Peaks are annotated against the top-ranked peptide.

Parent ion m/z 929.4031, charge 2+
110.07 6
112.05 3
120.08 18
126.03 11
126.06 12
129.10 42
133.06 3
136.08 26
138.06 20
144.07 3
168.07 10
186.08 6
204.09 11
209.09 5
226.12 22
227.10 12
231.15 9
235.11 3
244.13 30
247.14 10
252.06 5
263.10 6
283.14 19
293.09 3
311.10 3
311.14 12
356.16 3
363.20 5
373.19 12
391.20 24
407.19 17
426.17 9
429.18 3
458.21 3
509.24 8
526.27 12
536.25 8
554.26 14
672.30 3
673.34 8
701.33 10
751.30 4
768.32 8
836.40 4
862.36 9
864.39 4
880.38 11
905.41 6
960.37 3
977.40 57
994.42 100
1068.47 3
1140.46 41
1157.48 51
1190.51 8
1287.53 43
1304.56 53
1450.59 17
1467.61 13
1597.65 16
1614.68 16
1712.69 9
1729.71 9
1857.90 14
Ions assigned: 133.06 (y1 +N) | 994.42 (y9) | 1157.48 (y10 +Y) | 1304.56 (y11 +F) | 1467.61 (y12 +Y) | 1614.68 (y13 +F) | 1729.71 (y14 +D) | 244.13 (b2 +KD) | 391.20 (b3 +F) | 554.26 (b4 +Y) | 701.33 (b5 +F) | 864.39 (b6 +Y) | 977.40 (y9-NH3) | 1140.46 (y10-NH3) | 1287.53 (y11-NH3) | 1450.59 (y12-NH3) | 1597.65 (y13-NH3) | 1712.69 (y14-NH3) | 226.12 (b2-H2O) | 227.10 (b2-NH3) | 373.19 (b3-H2O) | 536.25 (b4-H2O) | 363.20 (a3) | 526.27 (a4) | 673.34 (a5) | 836.40 (a6) | 235.11 (internal DF-CO) | 263.10 (internal DF) | 283.14 (internal FY-CO) | 311.14 (internal FY) | 426.17 (internal DFY) | 458.21 (internal FYF) | 120.08 (F immonium) | 136.08 (Y immonium)
Best candidate: KDFYFYPENITNGNN plus a sodium ion in place of a proton (+21.982 Da), site not determined (confidence 90%)

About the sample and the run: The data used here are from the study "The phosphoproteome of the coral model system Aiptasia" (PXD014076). Origin (species): Exaiptasia diaphana. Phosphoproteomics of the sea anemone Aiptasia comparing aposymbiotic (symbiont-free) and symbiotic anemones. Conditions of this sample: material: whole anemones; extract: TiO2 phosphopeptide enrichment after high pH fractionation. Proteolysis was carried out with trypsin. Fragment peaks have been charge-reduced to 1+ wherever their charge could be determined.